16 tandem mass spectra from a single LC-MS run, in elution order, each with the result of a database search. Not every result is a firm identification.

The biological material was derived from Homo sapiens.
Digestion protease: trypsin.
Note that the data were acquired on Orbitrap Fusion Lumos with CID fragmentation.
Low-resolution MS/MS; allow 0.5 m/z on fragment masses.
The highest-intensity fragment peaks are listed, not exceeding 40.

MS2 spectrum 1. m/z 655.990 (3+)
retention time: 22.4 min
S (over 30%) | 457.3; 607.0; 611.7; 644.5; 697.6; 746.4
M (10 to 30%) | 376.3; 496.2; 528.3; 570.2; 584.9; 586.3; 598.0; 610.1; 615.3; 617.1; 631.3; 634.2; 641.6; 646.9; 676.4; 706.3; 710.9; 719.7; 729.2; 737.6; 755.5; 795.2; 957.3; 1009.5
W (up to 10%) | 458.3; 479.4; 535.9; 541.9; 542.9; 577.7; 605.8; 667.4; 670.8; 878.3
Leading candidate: [TMT6plex]-TPS[Phospho]TVTLNNNSAPANR
Posterior probability: 40%
Lower-ranked matches: [TMT6plex]-T[Phospho]PSTVTLNNNSAPANR 40%; [TMT6plex]-TPST[Phospho]VTLNNNSAPANR 15%
Positional isomers that this scan does not fully resolve.
Protein's organism: Homo sapiens
Fragment ions (top candidate): y4 457.3; b12-H2O++ 746.4; b11-H2O++ 710.9; y6 615.3; y11++ 586.3; b10++ 676.4; b12++ 755.5; y5 528.3; y7 729.2; b11++ 719.7; b12-H3PO4++ 706.3; b7 1009.5; y9 957.3; y10++ 535.9; y9++ 479.4; y4 isotope 458.3; b10-H2O++ 667.4; b11-H3PO4++ 670.8

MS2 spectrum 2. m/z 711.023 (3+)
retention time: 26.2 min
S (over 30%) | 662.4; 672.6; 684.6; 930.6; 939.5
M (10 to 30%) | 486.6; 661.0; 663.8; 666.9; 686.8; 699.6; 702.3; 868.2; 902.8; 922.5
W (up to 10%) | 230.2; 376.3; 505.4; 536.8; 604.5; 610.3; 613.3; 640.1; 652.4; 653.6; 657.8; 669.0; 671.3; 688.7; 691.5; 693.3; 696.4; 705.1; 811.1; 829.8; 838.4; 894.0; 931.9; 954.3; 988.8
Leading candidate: [TMT6plex]-S[Phospho]GNNETFTPNRVEK[TMT6plex]
Posterior probability: 85%
Modified residues: a TMT 6/10/11-plex tag on the N-terminus, phosphorylation on S1 and a TMT 6/10/11-plex tag on K14
Bonds covered: 9 of 13
Protein's organism: Homo sapiens
Residues whose order the peaks leave open: G2-E5, P9-N10
Fragment ions: y9++ 661.0; y13++ 868.2; b10++ 686.8; y6++ 486.6; y7++ 536.8; y1 376.3; y3 604.5; b13-H3PO4++ 829.8; y2 505.4; y8++ 610.3

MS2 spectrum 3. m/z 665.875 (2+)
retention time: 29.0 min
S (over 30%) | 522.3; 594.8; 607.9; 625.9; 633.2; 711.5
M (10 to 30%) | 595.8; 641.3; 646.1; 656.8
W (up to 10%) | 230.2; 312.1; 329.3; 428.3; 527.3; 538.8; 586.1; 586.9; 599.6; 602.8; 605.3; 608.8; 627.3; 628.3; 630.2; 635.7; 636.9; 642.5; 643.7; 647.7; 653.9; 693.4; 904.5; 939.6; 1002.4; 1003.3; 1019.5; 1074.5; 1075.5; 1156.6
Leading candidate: [TMT6plex]-VVVTT[Phospho]PLHR
Posterior probability: 99%
Modified residues: a TMT 6/10/11-plex tag on the N-terminus and phosphorylation on T5
Bonds covered: 6 of 8
Protein's organism: Homo sapiens
Residues whose order the peaks leave open: T4-T5, P6-L7
Fragment ions: y4 522.3; b5-H3PO4 711.5; precursor-H2O++ 656.8; b1 329.3; y8-H3PO4 904.5; b3 527.3; b2 428.3; b8 1156.6; y2 312.1; y5-H3PO4 605.3; y8 1002.4; b7 1019.5

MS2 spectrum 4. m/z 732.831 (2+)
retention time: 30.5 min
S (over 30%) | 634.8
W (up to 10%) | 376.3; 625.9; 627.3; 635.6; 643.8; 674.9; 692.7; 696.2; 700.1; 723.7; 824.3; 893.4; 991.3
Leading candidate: [TMT6plex]-FSYS[Phospho]QS[Phospho]K[TMT6plex]
Posterior probability: 80%
Lower-ranked matches: [TMT6plex]-FS[Phospho]YSQS[Phospho]K[TMT6plex] 10%
Positional isomers that this scan does not fully resolve.
Protein's organism: Homo sapiens
Fragment ions (top candidate): precursor-H2O++ 723.7; y1 376.3; b4-H3PO4 696.2; b3 627.3; b6-H3PO4 991.3; b5-H3PO4 824.3

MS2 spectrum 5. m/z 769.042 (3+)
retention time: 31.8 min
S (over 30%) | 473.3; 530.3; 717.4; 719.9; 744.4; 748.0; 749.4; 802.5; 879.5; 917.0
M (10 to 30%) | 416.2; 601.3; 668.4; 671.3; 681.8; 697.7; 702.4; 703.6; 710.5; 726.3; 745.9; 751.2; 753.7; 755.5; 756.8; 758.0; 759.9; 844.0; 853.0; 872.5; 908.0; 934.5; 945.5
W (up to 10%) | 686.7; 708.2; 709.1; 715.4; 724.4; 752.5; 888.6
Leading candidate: [TMT6plex]-NGS[Phospho]PTPAGSLGGGAVATAGGPGSR
Posterior probability: 60%
Lower-ranked matches: [TMT6plex]-NGSPTPAGS[Phospho]LGGGAVATAGGPGSR 15%; [TMT6plex]-NGSPT[Phospho]PAGSLGGGAVATAGGPGSR 15%
Positional isomers that this scan does not fully resolve.
Protein's organism: Homo sapiens
Fragment ions (top candidate): b18-H2O++ 879.5; y6 530.3; b14++ 717.4; b19++ 917.0; y5 473.3; b16++ 802.5; y8 702.4; b13++ 681.8; y7 601.3; b17++ 853.0; b17-H2O++ 844.0; b19-H2O++ 908.0; y10 872.5; b5-H3PO4 or b14-H3PO4++ 668.4; y4 416.2; b7 934.5; b16-H3PO4++ 753.7; b18++ 888.6

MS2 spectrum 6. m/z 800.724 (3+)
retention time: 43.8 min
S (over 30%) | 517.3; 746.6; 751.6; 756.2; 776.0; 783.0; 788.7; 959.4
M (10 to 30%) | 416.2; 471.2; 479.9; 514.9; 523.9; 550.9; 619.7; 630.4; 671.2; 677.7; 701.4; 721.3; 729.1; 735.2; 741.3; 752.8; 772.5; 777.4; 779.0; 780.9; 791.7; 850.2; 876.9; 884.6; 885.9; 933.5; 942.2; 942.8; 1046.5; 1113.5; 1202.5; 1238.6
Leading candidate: [TMT6plex]-TGSSPNSVSSS[Phospho]PTNSAITQLR
Posterior probability: 75%
Lower-ranked matches: [TMT6plex]-TGSSPNSVSS[Phospho]SPTNSAITQLR 10%
Positional isomers that this scan does not fully resolve.
Protein's organism: Homo sapiens
Fragment ions (top candidate): y4 517.3; b8 959.4; b20++ 1113.5; b9 1046.5; y5 630.4; b9++ 523.9; y13++ 721.3; y10++ 550.9; b16-H2O++ 876.9; y6 701.4; b16++ 885.9; b17-H2O++ 933.5; b11-H3PO4 1202.5; b15++ 850.2; y12++ 677.7; y3 416.2

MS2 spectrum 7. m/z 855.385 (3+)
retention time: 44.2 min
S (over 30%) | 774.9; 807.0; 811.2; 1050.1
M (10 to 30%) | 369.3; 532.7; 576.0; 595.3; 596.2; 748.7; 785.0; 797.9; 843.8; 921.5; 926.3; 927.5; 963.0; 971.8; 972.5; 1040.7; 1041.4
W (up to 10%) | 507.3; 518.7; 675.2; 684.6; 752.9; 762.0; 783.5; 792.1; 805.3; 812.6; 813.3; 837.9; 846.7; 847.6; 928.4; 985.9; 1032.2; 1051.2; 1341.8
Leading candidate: [TMT6plex]-LHDFLAHSSEESEETSS[Phospho]PPR
Posterior probability: 60%
Lower-ranked matches: [TMT6plex]-LHDFLAHSSEESEET[Phospho]SSPPR 10%; [TMT6plex]-LHDFLAHSSEESEETS[Phospho]SPPR 10%; [TMT6plex]-LHDFLAHSSEES[Phospho]EETSSPPR 5%
Positional isomers that this scan does not fully resolve.
Protein's organism: Homo sapiens
Fragment ions (top candidate): y14-H2O++ or y14-NH3++ 811.2; b11++ 748.7; y3 369.3; b15++ 971.8; b6 926.3; b3 595.3; b8++ 576.0; b7++ 532.7; b13-H2O++ 847.6; b12++ 792.1

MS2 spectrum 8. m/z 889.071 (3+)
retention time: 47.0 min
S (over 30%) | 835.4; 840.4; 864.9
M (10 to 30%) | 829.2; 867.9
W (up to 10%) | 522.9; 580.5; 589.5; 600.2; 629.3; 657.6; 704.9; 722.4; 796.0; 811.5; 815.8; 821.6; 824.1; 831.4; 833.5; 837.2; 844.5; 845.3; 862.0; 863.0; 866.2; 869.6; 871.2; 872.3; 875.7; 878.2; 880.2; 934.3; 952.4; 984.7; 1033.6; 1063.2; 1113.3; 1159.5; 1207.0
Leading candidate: [TMT6plex]-S[Phospho]K[TMT6plex]GESDDFHM[Oxidation]DFDSAVAPR
Posterior probability: 60%
Lower-ranked matches: [TMT6plex]-SK[TMT6plex]GES[Phospho]DDFHM[Oxidation]DFDSAVAPR 40%
Positional isomers that this scan does not fully resolve.
Protein's organism: Homo sapiens
Fragment ions (top candidate): b13-H3PO4++ 984.7; b7-H3PO4++ 580.5; y6 600.2; b9-H3PO4++ 722.4; y12++ 704.9; b6-H3PO4++ 522.9; b7-H3PO4 1159.5; b10-H3PO4++ 796.0; b13++ 1033.6

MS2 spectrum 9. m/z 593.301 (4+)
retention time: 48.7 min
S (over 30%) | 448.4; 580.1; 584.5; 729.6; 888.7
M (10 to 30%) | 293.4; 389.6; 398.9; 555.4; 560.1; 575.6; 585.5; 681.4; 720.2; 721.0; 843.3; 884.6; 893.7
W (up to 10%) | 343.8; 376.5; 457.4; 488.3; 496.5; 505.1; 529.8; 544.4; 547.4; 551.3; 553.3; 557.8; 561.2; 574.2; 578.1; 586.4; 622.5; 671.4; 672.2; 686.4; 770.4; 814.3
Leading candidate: [TMT6plex]-TPPSTTVGSHS[Phospho]PPETPVLTR
Posterior probability: 50%
Lower-ranked matches: [TMT6plex]-TPPSTTVGS[Phospho]HSPPETPVLTR 15%; [TMT6plex]-T[Phospho]PPSTTVGSHSPPETPVLTR 10%; [TMT6plex]-TPPS[Phospho]TTVGSHSPPETPVLTR 5%
Positional isomers that this scan does not fully resolve.
Fragment ions (top candidate): y13++ or b13-H3PO4++ 729.6; b15++ 893.7; y5++ 293.4; b15-H2O++ 884.6; b14++ 843.3; y6++ 343.8; y15+++ 553.3; y4 488.3; y6 686.4; b6 814.3

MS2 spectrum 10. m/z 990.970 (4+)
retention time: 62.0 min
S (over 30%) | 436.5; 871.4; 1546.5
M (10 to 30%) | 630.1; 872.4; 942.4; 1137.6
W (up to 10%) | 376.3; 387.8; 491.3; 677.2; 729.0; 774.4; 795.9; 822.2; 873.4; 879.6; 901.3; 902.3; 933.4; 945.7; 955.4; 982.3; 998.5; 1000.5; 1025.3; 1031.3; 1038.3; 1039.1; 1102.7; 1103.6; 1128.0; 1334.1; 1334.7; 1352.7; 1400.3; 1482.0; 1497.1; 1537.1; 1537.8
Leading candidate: [TMT6plex]-ITETGAVK[TMT6plex]PTGEC[Carbamidomethyl]SGEQS[Phospho]PDTNYEPPGEDK[TMT6plex]
Posterior probability: 90%
Lower-ranked matches: [TMT6plex]-ITETGAVK[TMT6plex]PTGEC[Carbamidomethyl]SGEQSPDT[Phospho]NYEPPGEDK[TMT6plex] 5%
Positional isomers that this scan does not fully resolve.
Modified residues: a TMT 6/10/11-plex tag on the N-terminus, a TMT 6/10/11-plex tag on K8, carbamidomethylation on C13, phosphorylation on S18 and a TMT 6/10/11-plex tag on K30
Bonds covered: 13 of 29
Protein's organism: Homo sapiens
Residues whose order the peaks leave open: I1-V7, P9-T10, G11-E12, C13-S14, G15-Q17, P19-Y23, G27-E28
Fragment ions (top candidate): y6++ 436.5; y6 871.4; b8++ 630.1; y6 isotope 872.4; y23-H3PO4++ 1482.0; b17++ 1102.7; y17-H3PO4++ 1031.3; y5 774.4; b10++ 729.0; b12++ 822.2; y2 491.3; y5++ 387.8; b14++ 945.7; y7 1000.5; y4 677.2; y13++ 879.6; y12++ 795.9; y1 376.3; b7 901.3

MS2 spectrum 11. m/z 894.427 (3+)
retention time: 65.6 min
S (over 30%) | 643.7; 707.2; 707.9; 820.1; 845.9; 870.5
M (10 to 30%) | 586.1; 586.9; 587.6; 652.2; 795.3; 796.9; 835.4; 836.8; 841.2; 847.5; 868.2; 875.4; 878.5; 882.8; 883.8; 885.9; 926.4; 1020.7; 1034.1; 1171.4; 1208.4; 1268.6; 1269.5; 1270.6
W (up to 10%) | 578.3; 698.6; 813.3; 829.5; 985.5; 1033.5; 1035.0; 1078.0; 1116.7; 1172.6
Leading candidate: [TMT6plex]-LYHPDSTELQPASSLTSGS[Phospho]PER
Posterior probability: 85%
Lower-ranked matches: [TMT6plex]-LYHPDSTELQPASSLTS[Phospho]GSPER 10%
Positional isomers that this scan does not fully resolve.
Modified residues: a TMT 6/10/11-plex tag on the N-terminus and phosphorylation on S19
Bonds covered: 9 of 21
Protein's organism: Homo sapiens
Residues whose order the peaks leave open: L1-S6, E8-L9, A12-S13, S17-R22
Fragment ions (top candidate): b9++ 643.7; y16++ 870.5; y15++ 820.1; y7-H2O 795.3; y12 1268.6; y11 1171.4; b14++ 878.5; y8 926.4; b13++ 835.4; y7 813.3; b16++ 985.5

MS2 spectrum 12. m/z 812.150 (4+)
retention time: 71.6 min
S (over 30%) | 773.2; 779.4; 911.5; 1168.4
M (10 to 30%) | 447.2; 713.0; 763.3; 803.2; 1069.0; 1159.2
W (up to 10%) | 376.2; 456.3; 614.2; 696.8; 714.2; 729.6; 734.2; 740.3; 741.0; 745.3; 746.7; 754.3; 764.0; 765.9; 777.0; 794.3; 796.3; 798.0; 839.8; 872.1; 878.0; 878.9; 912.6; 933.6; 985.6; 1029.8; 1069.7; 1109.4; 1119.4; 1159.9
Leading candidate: [TMT6plex]-EPSAPSIPTPAYQSSPAGGHAPTPPT[Phospho]PAPR
Posterior probability: 30%
Lower-ranked matches: [TMT6plex]-EPSAPSIPTPAYQSS[Phospho]PAGGHAPTPPTPAPR 30%; [TMT6plex]-EPSAPSIPTPAYQSSPAGGHAPT[Phospho]PPTPAPR 25%
Positional isomers that this scan does not fully resolve.
Protein's organism: Homo sapiens
Fragment ions (top candidate): y23+++ 779.4; y23++ 1168.4; y23-H2O+++ 773.2; b7 911.5; y21+++ 713.0; y23-H2O++ 1159.2; y21++ 1069.0; b4 614.2; b7 isotope 912.6; b9 1109.4

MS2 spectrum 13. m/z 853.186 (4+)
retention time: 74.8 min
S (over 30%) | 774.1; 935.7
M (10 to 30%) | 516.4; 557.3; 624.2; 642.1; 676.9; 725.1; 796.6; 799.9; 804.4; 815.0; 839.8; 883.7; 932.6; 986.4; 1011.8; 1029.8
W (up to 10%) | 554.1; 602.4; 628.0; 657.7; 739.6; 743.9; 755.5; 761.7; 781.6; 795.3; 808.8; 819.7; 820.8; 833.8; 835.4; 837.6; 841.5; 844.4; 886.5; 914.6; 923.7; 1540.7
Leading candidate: [TMT6plex]-NAAAPAASS[Phospho]GSGTSTPLIPS[Phospho]PK[TMT6plex]PEPEK[TMT6plex]
Posterior probability: 40%
Lower-ranked matches: [TMT6plex]-NAAAPAAS[Phospho]SGSGTSTPLIPS[Phospho]PK[TMT6plex]PEPEK[TMT6plex] 30%; [TMT6plex]-NAAAPAASSGS[Phospho]GTSTPLIPS[Phospho]PK[TMT6plex]PEPEK[TMT6plex] 20%; [TMT6plex]-NAAAPAASSGSGT[Phospho]STPLIPS[Phospho]PK[TMT6plex]PEPEK[TMT6plex] 5%
Positional isomers that this scan does not fully resolve.
Protein's organism: Homo sapiens
Fragment ions (top candidate): y9++ 774.1; y12++ 935.7; b18++ 932.6; y14++ 1029.8; b4 557.3; y7++ 642.1; b13++ 676.9; b7 796.6; b18-H3PO4++ or b8 883.7; y13++ 986.4; b13-H3PO4++ 628.0; b18-H2O++ 923.7; b16++ 819.7; y3 602.4; y12-H3PO4++ 886.5; y16+++ 739.6; b15 1540.7

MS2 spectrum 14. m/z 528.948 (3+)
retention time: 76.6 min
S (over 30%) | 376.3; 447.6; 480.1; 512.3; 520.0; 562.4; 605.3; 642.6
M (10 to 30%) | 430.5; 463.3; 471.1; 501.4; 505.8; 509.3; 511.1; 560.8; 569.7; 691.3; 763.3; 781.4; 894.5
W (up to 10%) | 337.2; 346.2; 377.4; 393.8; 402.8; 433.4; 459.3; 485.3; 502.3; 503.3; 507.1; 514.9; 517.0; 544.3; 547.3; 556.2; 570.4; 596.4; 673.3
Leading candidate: [TMT6plex]-S[Phospho]PSSLLEDAK[TMT6plex]
Posterior probability: 45%
Lower-ranked matches: [TMT6plex]-SPSS[Phospho]LLEDAK[TMT6plex] 30%; [TMT6plex]-SPS[Phospho]SLLEDAK[TMT6plex] 25%
Positional isomers that this scan does not fully resolve.
Protein's organism: Homo sapiens
Fragment ions (top candidate): b9++ 605.3; b6++ 447.6; b7++ 512.3; y1 376.3; y3 562.4; b8++ 569.7; b6 894.5; b5 781.4; y4 691.3; b7-H3PO4++ 463.3; b8-H2O++ 560.8; y4++ 346.2; b9-H2O++ 596.4; y5++ 402.8; y3-H2O 544.3; y5-H2O++ 393.8; y1 isotope 377.4; y6++ 459.3; b4-H3PO4 570.4

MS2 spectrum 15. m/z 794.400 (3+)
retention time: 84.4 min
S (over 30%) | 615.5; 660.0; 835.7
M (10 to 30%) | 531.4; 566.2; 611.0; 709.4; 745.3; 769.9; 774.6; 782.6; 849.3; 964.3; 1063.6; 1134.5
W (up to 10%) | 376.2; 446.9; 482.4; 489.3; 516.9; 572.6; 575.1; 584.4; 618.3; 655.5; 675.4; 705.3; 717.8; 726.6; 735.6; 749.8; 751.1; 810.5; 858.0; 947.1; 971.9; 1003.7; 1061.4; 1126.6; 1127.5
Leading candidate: [TMT6plex]-VAALAAS[Phospho]PASVAVDSGSELNSR
Posterior probability: 95%
Modified residues: a TMT 6/10/11-plex tag on the N-terminus and phosphorylation on S7
Bonds covered: 13 of 21
Protein's organism: Homo sapiens
Residues whose order the peaks leave open: V1-L4, S7-A9, S10-V11, N20-R22
Fragment ions: b12++ 660.0; b11-H2O++ 615.5; b13++ 709.4; y9 964.3; b12-H3PO4++ 611.0; y7-NH3 or y15++ 745.3; b9++ 531.4; y11 1134.5; y10 1063.6; y8 849.3; b19++ 1003.7; y3 376.2; y4 489.3; b8-H3PO4++ 446.9; b15++ 810.5; y6 705.3; b5 655.5; b6 726.6; b4 584.4; b14-H3PO4++ 717.8; y5 618.3

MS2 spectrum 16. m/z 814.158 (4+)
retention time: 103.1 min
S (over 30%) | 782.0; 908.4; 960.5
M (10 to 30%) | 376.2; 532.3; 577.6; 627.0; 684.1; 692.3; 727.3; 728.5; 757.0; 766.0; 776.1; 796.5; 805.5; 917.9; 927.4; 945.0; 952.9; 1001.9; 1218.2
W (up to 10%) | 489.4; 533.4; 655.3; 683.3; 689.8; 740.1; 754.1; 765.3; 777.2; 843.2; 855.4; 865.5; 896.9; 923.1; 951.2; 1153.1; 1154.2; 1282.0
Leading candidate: [TMT6plex]-AAIELPSLEVLS[Phospho]DQEEDREQC[Carbamidomethyl]GVK[TMT6plex]
Posterior probability: 90%
Modified residues: a TMT 6/10/11-plex tag on the N-terminus, phosphorylation on S12, carbamidomethylation on C21 and a TMT 6/10/11-plex tag on K24
Bonds covered: 10 of 23
Protein's organism: Homo sapiens
Residues whose order the peaks leave open: A1-L5, P6-S7, L8-V10, S12-Q14, E16-R18, E19-Q20, G22-V23
Fragment ions: y17+++ 782.0; y1 376.2; b10++ 627.0; y13++ 945.0; b15++ 952.9; a6 796.5; b5 727.3; y3 532.3; y14++ or y15-H3PO4++ 1001.9; y4 692.3; y10++ 740.1; y19+++ 843.2; b18++ 1153.1; b20++ 1282.0